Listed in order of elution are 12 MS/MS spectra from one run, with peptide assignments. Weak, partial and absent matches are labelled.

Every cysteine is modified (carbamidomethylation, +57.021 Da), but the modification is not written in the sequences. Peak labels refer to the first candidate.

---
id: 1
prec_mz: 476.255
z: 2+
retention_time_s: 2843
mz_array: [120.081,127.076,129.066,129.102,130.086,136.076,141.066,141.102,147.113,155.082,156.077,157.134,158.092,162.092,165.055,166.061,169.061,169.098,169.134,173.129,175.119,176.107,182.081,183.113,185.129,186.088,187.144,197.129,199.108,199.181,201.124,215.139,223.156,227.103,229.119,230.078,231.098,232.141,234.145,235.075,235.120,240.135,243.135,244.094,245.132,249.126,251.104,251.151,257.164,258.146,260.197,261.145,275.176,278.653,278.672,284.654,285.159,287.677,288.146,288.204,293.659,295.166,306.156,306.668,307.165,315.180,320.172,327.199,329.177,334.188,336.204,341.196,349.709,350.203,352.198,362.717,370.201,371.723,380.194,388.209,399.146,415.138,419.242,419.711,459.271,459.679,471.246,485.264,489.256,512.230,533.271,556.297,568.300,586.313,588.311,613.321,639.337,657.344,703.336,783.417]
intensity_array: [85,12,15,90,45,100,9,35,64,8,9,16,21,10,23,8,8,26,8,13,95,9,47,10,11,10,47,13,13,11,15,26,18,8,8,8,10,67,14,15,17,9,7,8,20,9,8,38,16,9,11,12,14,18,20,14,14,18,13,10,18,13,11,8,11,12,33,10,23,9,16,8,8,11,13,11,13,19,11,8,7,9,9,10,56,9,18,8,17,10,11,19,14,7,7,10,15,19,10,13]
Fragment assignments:
ion	m/z
y1 +Y	182.081
y2 +L	295.166
y4 +HT	533.271
y6 +HL	783.417
b2 +AP	169.098
b3 +H	306.156
b4 +L	419.242
b5 +H	556.297
b5^2	278.653
b6 +T	657.344
b6^2	329.177
b3-18	288.146
b6-18	639.337
b6-18^2	320.172
a2	141.102
int(LHT-18)	334.188
int(LHT)	352.198
int(HLH)	388.209
int(PHLH)	485.264
int(HLHT)	489.256
int(PHLHT)	586.313
Y immonium	136.076
Match: APHLHTLY
Probability: 98%
Modifications: none | Calculated monoisotopic mass: 950.4974 Da | Specificity: one end was not made by the enzyme

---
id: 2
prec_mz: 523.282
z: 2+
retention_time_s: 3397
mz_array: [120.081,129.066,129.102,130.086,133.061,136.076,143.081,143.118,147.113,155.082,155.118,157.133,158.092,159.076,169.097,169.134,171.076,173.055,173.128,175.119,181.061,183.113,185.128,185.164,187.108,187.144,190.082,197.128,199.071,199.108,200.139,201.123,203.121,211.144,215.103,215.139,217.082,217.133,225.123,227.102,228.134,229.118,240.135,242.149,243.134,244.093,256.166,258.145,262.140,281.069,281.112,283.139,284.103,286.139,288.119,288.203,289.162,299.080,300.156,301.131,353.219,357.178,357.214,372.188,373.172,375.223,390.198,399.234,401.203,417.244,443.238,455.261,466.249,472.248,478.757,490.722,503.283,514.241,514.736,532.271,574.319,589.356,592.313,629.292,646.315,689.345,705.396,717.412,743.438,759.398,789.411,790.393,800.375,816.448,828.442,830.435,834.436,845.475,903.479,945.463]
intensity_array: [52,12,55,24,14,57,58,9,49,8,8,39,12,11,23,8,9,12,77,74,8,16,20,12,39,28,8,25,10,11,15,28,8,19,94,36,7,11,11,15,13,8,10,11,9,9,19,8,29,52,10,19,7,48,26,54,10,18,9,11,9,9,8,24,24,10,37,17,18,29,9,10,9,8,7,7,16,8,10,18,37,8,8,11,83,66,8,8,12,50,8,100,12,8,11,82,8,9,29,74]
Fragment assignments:
ion	m/z
y1 +K	147.113
y2 +D	262.140
y3 +Q	390.198
y4 +I	503.283
y5 +A	574.319
y6 +D	689.345
y7 +T	790.393
y8 +L	903.479
b2 +AA	143.081
b3 +L	256.166
b4 +T	357.214
y1-18	129.102
y1-17	130.086
y3-18	372.188
y3-17	373.172
y8-18^2	443.238
y9-18^2	478.757
int(TDA)	288.119
int(DAI)	300.156
int(IQD)	357.178
int(ALTD)	401.203
Match: AALTDAIQDK
Probability: 99%
Modifications: none | Calculated monoisotopic mass: 1044.5451 Da | Specificity: one end was not made by the enzyme

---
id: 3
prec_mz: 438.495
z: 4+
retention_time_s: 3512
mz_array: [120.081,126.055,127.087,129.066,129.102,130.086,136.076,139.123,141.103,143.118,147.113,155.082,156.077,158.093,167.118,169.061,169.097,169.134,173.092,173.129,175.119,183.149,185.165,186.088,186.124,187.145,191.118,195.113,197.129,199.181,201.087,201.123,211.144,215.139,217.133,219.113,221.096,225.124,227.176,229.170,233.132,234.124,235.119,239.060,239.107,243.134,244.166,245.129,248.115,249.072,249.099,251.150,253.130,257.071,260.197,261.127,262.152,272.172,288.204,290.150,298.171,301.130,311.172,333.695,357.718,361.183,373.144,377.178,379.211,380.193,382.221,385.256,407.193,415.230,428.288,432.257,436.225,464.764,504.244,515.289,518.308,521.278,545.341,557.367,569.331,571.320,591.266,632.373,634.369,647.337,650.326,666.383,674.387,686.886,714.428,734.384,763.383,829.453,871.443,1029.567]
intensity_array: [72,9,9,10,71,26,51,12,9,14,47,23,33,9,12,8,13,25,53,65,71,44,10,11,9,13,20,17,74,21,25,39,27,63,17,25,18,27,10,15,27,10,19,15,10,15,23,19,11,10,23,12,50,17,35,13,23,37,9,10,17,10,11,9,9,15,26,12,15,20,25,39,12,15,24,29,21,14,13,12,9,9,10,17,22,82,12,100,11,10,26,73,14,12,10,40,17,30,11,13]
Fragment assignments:
ion	m/z
y1 +R	175.119
y2 +I	288.204
y3 +P	385.256
y6 +SNK	714.428
y6^2	357.718
y7 +D	829.453
y7^2	415.230
y8^2 +V	464.764
y9 +T	1029.567
y9^2	515.289
y12^2 +PFV	686.886
b3 +LQH	379.211
y1-17	158.093
b2-17	225.124
F immonium	120.081
Match: LQHPFVTVDSNKPIR
Probability: 90%
Modifications: none | Calculated monoisotopic mass: 1749.9526 Da | Specificity: one end was not made by the enzyme

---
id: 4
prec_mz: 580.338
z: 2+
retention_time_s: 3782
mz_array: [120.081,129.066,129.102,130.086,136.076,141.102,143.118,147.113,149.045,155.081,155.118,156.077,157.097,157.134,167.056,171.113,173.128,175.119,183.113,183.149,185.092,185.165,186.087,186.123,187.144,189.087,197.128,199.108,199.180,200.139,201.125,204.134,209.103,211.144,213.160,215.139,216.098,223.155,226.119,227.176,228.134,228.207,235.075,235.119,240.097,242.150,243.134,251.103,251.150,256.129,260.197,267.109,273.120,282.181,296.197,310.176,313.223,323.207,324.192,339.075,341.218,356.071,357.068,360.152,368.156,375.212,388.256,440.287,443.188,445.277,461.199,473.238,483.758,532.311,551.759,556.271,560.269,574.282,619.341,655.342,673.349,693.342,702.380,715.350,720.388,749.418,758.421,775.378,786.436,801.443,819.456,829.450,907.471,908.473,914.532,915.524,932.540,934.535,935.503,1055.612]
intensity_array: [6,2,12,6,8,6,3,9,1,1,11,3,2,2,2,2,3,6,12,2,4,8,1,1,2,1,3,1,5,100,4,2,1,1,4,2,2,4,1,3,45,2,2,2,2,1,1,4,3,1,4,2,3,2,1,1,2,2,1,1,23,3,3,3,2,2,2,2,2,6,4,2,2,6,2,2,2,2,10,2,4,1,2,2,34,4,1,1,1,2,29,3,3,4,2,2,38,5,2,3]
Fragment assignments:
ion	m/z
y1 +K	147.113
y2 +I	260.197
y3 +Q	388.256
y4 +G	445.277
y5 +S	532.311
y6 +S	619.341
y6^2	310.176
y7 +T	720.388
y8 +V	819.456
y9 +L	932.540
b2 +NI	228.134
b3 +L	341.218
b4 +V	440.287
y1-18	129.102
y1-17	130.086
y7-18	702.380
y8-18	801.443
y9-18	914.532
b3-18	323.207
b3-17	324.192
a2	200.139
a3	313.223
int(VT-28)	173.128
int(VT-18)	183.113
int(LV-28)	185.165
int(GQ)	186.087
int(TS)	189.087
int(IL-28)	199.180
int(VT)	201.125
int(LV)	213.160
int(IL)	227.176
int(QI)	242.150
int(SGQ)	273.120
int(SSGQ)	360.152
Match: NILVTSSGQIK
Probability: 99%
Modifications: none | Calculated monoisotopic mass: 1158.6608 Da | Specificity: one end was not made by the enzyme

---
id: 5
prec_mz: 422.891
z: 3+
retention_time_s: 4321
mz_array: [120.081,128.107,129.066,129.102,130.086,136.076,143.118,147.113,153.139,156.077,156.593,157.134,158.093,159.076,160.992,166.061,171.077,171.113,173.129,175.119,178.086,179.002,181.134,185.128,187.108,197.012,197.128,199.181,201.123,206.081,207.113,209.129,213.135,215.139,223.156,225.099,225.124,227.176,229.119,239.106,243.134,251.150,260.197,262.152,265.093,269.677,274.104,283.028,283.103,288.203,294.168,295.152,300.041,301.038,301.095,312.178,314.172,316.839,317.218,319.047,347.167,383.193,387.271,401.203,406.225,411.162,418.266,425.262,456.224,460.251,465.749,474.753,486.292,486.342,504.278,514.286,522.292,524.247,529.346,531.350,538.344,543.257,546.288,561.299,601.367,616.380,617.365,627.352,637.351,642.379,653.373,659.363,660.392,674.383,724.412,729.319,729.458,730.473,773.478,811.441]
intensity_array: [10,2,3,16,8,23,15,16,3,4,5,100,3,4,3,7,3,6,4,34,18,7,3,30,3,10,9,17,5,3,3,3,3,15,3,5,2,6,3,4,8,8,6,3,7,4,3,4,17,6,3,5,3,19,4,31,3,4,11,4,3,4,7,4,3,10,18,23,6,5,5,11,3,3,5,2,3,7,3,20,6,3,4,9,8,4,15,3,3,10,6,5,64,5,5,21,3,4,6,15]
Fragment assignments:
ion	m/z
y1 +R	175.119
y2 +H	312.178
y2^2	156.593
y3 +I	425.262
y3^2	213.135
y4 +I	538.344
y4^2	269.677
y5 +D	653.373
y6 +A	724.412
y7 +S	811.441
y7^2	406.225
y8^2 +H	474.753
y8^3	316.839
b1 +[+42.0106]-Y	206.081
b3 +IH	456.224
b4 +S	543.257
b6 +AD	729.319
y1-17	158.093
y2-18	294.168
y2-17	295.152
y8-18^2	465.749
y9-18^2	522.292
a1	178.086
int(SAD)	274.104
int(HSAD)	411.162
Y immonium	136.076
Match: [+42.0106]-YIHSADIIHR
Probability: 85%
Modifications: acetylation on the N-terminus | Calculated monoisotopic mass: 1265.6517 Da

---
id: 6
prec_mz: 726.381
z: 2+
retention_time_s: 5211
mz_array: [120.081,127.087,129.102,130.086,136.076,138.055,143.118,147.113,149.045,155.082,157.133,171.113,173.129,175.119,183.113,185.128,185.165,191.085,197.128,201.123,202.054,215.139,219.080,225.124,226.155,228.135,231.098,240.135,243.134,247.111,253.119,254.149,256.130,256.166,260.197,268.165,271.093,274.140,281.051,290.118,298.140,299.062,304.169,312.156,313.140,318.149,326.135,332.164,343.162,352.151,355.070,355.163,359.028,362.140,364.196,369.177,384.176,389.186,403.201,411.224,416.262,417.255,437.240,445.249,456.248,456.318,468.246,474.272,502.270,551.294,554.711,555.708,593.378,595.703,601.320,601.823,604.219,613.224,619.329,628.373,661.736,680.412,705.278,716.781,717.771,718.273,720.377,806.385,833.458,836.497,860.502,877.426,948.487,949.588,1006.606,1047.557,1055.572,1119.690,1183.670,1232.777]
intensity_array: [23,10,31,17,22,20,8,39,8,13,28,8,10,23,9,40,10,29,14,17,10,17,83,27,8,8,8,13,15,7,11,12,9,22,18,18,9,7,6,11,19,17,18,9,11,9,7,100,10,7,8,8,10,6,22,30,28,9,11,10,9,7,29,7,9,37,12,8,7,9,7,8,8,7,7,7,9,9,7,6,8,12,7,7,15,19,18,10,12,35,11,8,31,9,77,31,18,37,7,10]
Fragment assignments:
ion	m/z
y1 +K	147.113
y2 +L	260.197
y5 +TEE	619.329
y6 +T	720.377
y7 +I	833.458
y8 +D	948.487
y9 +V	1047.557
b2 +LA	185.128
b3 +A	256.166
b4 +M[+15.9949]	403.201
b5 +V	502.270
y1-18	129.102
y1-17	130.086
y5-18	601.320
a2	157.133
a5	474.272
Match: LAAM[+15.9949]VDITTEELK as its M+2 isotope
Probability: 99%
Modifications: oxidation on M4 | Calculated monoisotopic mass: 1448.7432 Da

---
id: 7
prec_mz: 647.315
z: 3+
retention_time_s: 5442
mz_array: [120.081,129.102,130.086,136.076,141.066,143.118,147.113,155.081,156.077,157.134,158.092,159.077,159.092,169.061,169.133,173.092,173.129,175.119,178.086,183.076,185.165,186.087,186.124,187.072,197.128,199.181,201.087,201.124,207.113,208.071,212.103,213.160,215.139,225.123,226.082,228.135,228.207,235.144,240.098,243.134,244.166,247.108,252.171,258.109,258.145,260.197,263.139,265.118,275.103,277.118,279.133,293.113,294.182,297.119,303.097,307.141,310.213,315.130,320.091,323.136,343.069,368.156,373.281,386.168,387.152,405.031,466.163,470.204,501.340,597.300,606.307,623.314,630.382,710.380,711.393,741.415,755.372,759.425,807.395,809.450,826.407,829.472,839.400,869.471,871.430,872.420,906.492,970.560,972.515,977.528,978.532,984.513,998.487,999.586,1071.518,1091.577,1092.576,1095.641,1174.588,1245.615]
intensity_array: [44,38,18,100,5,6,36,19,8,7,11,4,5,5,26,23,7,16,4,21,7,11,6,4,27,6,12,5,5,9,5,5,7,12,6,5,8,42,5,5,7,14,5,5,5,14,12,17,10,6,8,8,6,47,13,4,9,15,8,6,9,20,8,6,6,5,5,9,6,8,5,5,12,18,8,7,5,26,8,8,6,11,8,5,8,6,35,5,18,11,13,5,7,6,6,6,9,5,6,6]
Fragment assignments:
ion	m/z
y1 +K	147.113
y6	606.307
y8 +HQ	871.430
y9 +L	984.513
y10 +W[+3.9949]	1174.588
y11 +A	1245.615
y11^2	623.314
y15^2	839.400
b2 +YV	263.139
y1-18	129.102
y1-17	130.086
y2-18	258.145
y3-18^2	173.092
y15-64^2	807.395
a2	235.144
int(GDM[+15.9949])	320.091
Y immonium	136.076
W immonium	159.092
Match: YVGDM[+15.9949]LAW[+3.9949]LHQATASEK
Probability: 40%

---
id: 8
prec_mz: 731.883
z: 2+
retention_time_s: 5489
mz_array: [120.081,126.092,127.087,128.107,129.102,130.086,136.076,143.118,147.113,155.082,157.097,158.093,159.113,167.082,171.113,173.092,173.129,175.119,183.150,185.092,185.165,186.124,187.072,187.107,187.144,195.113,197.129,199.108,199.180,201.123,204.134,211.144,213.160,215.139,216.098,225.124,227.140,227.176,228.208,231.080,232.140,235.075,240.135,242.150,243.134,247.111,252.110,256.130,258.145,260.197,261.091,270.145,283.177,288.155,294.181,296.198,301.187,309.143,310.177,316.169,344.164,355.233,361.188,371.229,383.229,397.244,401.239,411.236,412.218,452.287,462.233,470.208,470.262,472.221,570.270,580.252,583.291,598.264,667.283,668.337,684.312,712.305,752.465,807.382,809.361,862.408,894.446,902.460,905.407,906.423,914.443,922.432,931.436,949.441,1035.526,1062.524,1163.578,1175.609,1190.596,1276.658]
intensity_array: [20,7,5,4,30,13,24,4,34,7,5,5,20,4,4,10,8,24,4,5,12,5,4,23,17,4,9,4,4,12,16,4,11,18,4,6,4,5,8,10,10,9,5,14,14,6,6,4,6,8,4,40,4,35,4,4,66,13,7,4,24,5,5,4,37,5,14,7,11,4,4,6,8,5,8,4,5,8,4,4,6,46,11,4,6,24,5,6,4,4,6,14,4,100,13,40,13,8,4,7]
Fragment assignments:
ion	m/z
y1 +R	175.119
y2 +G	232.140
y4 +TE	462.233
y8	862.408
y9 +S	949.441
y10 +I	1062.524
y11 +L	1175.609
y12 +T	1276.658
b2 +SV	187.107
b3 +T	288.155
b4 +L	401.239
y1-17	158.093
y9-18	931.436
b3-18	270.145
b4-18	383.229
a2	159.113
Match: SVTLISMPATTEGR
Probability: 99%
Modifications: none | Calculated monoisotopic mass: 1461.7497 Da | Specificity: one end was not made by the enzyme

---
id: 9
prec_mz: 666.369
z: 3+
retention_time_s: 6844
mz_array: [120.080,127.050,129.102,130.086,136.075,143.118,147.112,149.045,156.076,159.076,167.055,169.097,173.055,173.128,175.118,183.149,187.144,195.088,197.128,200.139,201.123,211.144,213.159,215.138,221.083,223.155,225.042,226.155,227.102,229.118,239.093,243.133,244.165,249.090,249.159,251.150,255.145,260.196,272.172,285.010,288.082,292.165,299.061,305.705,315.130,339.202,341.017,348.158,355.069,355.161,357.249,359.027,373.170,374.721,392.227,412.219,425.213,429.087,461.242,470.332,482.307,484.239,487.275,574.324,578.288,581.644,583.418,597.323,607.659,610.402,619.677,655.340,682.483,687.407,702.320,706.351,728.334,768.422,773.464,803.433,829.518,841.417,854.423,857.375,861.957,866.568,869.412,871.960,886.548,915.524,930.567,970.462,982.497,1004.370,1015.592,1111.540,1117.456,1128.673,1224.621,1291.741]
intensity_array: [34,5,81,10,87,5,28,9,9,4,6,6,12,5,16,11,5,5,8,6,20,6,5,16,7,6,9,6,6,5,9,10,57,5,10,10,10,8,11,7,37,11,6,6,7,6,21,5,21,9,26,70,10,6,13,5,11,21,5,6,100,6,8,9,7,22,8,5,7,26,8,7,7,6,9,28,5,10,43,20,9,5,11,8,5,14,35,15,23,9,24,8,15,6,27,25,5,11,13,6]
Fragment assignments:
ion	m/z
y1 +R	175.118
y2 +P	272.172
y4 +PL	482.307
y5 +K	610.402
y5^2	305.705
y6 +Y	773.464
y7 +L	886.548
y8 +E	1015.592
y9 +L	1128.673
y10 +Y	1291.741
y13^2 +GEQ	803.433
y14^2 +H	871.960
y14^3	581.644
b3 +[+42.0106]-VLH	392.227
b5 +GE	578.288
b6 +Q	706.351
b7 +Y	869.412
b8 +L	982.497
b9 +E	1111.540
b10 +L	1224.621
y2-17	255.145
a7	841.417
int(GEQ)	315.130
Y immonium	136.075
Match: [+42.0106]-VLHGEQYLELYKPLPR
Probability: 70%

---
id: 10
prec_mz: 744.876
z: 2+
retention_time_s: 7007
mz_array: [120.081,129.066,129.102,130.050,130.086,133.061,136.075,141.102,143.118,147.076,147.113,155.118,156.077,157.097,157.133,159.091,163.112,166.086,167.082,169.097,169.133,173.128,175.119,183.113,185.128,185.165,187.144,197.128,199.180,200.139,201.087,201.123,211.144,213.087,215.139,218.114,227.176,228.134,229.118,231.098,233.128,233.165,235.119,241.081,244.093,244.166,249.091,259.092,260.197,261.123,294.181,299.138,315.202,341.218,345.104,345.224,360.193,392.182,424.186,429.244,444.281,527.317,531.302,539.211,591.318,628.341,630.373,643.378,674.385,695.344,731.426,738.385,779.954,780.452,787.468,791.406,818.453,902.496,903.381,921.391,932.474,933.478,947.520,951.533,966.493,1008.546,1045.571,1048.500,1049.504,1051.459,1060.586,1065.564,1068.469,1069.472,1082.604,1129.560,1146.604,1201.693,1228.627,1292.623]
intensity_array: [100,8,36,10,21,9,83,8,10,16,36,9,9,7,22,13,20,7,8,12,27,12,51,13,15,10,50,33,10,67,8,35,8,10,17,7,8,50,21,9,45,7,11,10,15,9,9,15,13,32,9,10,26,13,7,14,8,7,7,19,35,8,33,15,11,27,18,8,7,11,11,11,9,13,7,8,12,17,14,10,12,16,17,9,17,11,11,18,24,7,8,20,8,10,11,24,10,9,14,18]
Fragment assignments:
ion	m/z
y1 +K	147.113
y2 +L	260.197
y4 +PS	444.281
y5 +M[+15.9949]	591.318
y6 +F	738.385
y8 +DL	966.493
y9 +Y	1129.560
y10 +Y	1292.623
y11^2 +P	695.344
b2 +VP	197.128
b3 +Y	360.193
y1-18	129.102
y1-17	130.086
y5-64	527.317
y6-64	674.385
y7-64	787.468
y8-64	902.496
y9-64	1065.564
y10-64	1228.627
a2	169.133
int(YDL)	392.182
int(PYY)	424.186
int(PYYD)	539.211
F immonium	120.081
Y immonium	136.075
Match: VPYYDLFM[+15.9949]PSLK
Probability: 50%
Also possible: VPYYDIFM[+15.9949]PSLK (50%)

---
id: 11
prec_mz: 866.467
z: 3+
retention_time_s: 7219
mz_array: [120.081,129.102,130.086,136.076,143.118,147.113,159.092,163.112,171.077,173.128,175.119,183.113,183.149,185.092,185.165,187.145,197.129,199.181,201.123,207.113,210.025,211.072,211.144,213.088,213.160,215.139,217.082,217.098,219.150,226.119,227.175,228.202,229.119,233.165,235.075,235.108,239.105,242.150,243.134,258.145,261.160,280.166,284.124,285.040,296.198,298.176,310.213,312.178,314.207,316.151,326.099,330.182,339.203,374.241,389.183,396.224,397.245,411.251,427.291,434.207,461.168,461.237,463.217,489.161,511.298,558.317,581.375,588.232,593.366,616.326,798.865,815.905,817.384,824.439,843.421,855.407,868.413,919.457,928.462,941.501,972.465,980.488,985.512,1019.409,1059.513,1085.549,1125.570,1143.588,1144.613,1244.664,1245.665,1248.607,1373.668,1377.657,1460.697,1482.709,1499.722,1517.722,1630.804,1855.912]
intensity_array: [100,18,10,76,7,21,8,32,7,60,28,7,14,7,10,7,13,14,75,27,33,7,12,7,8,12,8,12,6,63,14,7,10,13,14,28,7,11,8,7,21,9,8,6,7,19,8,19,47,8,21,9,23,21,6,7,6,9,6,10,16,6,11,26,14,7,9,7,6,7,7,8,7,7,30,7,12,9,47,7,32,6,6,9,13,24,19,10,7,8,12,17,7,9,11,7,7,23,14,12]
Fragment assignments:
ion	m/z
y1 +K	147.113
y3 +NL	374.241
y4 +H	511.298
y8	941.501
y11 +TEW[+15.9949]	1373.668
y12 +S	1460.697
y13 +G	1517.722
y14 +I	1630.804
y14^2	815.905
y16 +PQ	1855.912
y16^2	928.462
b2 +SL	201.123
b3 +L	314.207
b4 +L	427.291
y1-18	129.102
y1-17	130.086
y9-18	1125.570
y13-18	1499.722
y16-18^2	919.457
b2-18	183.113
b3-18	296.198
a2	173.128
int(IGS)	258.145
int(IPQ)	339.203
int(PQIG)	396.224
W immonium	159.092
Match: SLLLTTIPQIGSTEW[+15.9949]SETLHNLK
Probability: 75%

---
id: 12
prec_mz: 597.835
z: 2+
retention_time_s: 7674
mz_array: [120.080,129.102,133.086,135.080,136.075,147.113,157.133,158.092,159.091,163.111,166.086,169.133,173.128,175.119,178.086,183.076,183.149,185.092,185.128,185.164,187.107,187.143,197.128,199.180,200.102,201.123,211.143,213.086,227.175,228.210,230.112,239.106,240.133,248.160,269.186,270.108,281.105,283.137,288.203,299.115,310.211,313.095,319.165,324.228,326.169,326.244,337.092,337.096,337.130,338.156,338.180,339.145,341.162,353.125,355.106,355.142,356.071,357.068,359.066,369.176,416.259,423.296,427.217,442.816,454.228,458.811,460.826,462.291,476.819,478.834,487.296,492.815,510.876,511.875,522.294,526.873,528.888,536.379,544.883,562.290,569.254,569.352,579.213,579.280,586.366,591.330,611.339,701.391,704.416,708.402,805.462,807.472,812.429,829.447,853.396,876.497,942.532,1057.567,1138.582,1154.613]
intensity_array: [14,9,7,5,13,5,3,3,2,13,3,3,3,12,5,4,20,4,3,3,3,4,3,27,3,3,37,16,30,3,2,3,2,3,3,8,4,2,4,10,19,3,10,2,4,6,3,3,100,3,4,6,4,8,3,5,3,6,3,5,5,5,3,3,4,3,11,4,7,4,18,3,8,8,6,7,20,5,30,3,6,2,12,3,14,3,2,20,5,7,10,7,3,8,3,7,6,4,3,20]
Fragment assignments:
ion	m/z
y1 +K	147.113
y2 +T	248.160
y4 +TL	462.291
y5 +E	591.330
y6 +L	704.416
y7 +T	805.462
y8 +A	876.497
b2 +[+42.0106]-YL	319.165
y1-18	129.102
a1	178.086
Y immonium	136.075
Match: [+42.0106]-YLATLETLTK
Probability: 40%

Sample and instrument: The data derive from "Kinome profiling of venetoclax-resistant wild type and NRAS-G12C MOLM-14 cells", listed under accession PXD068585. Derived from Homo sapiens. Sample details: strain: MOLM-14; material: cells; genotype: NRAS G12C; extract: multiplexed kinase inhibitor bead enrichment. Digestion enzyme: trypsin. MS/MS on Q Exactive HF, fragmentation by HCD.